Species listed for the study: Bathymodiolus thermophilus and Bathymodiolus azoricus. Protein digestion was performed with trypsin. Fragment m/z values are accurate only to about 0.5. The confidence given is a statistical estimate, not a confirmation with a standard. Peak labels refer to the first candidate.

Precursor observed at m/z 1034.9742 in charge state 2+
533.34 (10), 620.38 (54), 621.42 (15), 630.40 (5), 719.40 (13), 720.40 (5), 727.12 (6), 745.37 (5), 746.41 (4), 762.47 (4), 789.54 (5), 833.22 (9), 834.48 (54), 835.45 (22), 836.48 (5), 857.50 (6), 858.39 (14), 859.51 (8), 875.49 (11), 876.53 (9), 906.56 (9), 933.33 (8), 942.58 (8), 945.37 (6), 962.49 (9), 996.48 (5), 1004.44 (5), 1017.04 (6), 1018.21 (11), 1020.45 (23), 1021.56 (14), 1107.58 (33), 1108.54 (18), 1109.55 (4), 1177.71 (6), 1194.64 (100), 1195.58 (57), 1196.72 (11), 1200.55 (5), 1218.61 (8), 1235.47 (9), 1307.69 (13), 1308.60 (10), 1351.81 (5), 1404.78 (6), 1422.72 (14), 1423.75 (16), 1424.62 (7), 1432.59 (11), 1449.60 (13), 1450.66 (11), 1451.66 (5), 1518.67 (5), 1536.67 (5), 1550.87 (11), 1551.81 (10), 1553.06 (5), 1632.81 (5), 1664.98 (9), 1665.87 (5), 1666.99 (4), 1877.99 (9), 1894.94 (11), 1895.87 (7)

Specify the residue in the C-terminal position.
Arginine, i.e. R.

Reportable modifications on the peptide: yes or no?
The answer is no.

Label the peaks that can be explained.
[(533.34, "y4"), (620.38, "y5 +S"), (719.40, "y6 +V"), (834.48, "y7 +D"), (1020.45, "y8 +W"), (1107.58, "y9 +S"), (1194.64, "y10 +S"), (1307.69, "y11 +I"), (1422.72, "y12 +D"), (1550.87, "y13 +Q"), (1664.98, "y14 +N"), (833.22, "y14 2+"), (906.56, "y15 2+ +F"), (762.47, "b7"), (875.49, "b8 +I"), (962.49, "b9 +S"), (1235.47, "b11 +SW"), (1449.60, "b13 +DV"), (1536.67, "b14 +S"), (1894.94, "b17 +NMI"), (1177.71, "y10-NH3"), (1404.78, "y12-H2O"), (630.40, "b6-NH3"), (745.37, "b7-NH3"), (857.50, "b8-H2O"), (858.39, "b8-NH3"), (945.37, "b9-NH3"), (1218.61, "b11-NH3"), (1432.59, "b13-NH3"), (1518.67, "b14-H2O"), (1632.81, "b15-H2O"), (621.42, "y5 13C"), (720.40, "y6 13C"), (835.45, "y7 13C"), (859.51, "b8-NH3 13C"), (1021.56, "y8 13C"), (1108.54, "y9 13C"), (1195.58, "y10 13C"), (1308.60, "y11 13C"), (1423.75, "y12 13C"), (1450.66, "b13 13C"), (1551.81, "y13 13C"), (1665.87, "y14 13C"), (1895.87, "b17 13C")]

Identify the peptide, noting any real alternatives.
- ADAFNQDISSWDVSNMIR (prob. 0.99)